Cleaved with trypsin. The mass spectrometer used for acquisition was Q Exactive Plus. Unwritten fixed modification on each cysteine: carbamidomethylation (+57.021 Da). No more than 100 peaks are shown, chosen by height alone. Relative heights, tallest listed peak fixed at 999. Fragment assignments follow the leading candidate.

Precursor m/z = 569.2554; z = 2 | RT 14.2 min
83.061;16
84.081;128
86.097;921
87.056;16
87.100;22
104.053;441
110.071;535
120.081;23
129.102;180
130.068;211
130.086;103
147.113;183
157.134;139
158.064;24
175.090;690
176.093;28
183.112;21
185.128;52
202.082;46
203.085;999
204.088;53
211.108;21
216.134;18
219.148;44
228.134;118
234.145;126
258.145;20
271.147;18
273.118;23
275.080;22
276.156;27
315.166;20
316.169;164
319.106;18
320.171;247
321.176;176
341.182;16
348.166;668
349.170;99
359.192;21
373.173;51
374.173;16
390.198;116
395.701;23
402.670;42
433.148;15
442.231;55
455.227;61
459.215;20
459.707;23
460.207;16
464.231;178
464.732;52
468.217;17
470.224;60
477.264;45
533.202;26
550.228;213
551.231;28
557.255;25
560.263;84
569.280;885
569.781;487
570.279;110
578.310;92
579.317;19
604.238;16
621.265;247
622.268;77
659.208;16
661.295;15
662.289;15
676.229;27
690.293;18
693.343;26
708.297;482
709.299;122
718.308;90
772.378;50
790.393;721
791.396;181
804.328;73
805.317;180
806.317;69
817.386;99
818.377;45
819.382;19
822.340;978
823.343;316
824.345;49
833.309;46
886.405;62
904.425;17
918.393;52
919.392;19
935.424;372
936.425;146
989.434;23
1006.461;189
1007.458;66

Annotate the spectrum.
y1 +K 147.113; y2 +E 276.156; y3 +N 390.198; y4 +C 550.228; y5 +A 621.265; y6 +S 708.297; y7 +N 822.340; y8 +I 935.424; y8++ 468.217; y9 +A 1006.461; b2 +MA 203.085; b3 +I 316.169; y1-H2O 129.102; y1-NH3 130.086; y2-H2O 258.145; y3-NH3 373.173; y4-NH3 533.202; y5-NH3 604.238; y6-H2O 690.293; y7-H2O 804.328; y7-NH3 805.317; y7-H2O++ 402.670; y8-NH3 918.393; y8-H2O++ 459.215; y8-NH3++ 459.707; y9-NH3 989.434; a2 175.090; AI-CO internal 157.134; AI internal 185.128; NS internal 202.082; IN internal 228.134; NSA internal 273.118; CN internal 275.080; INS internal 315.166; SAC internal 319.106; NSAC internal 433.148; imm(K-NH3) 84.081; imm(L/I) 86.097; imm(N) 87.056; imm(M) 104.053; imm(L/I) isotope 87.100; a2 isotope 176.093; b2 isotope 204.088; y3-NH3 isotope 374.173; y8-NH3++ isotope 460.207; y4 isotope 551.231; y5 isotope 622.268; y6 isotope 709.299; y7-NH3 isotope 806.317; y7 isotope 823.343; y7 2nd isotope 824.345; y8-NH3 isotope 919.392; y8 isotope 936.425; y9 isotope 1007.458

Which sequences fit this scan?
{"MAINSACNEK": "near certain"}

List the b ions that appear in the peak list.
b2 and b3.

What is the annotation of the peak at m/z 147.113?
The peak at m/z 147.113 is the ion y1, which here means the last residue (K), charge 1+.

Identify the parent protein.
Ubiquitin-like modifier-activating enzyme 5 (NEZAVI_LOCUS3528, A0A9P0GYT0), residues 177 to 186.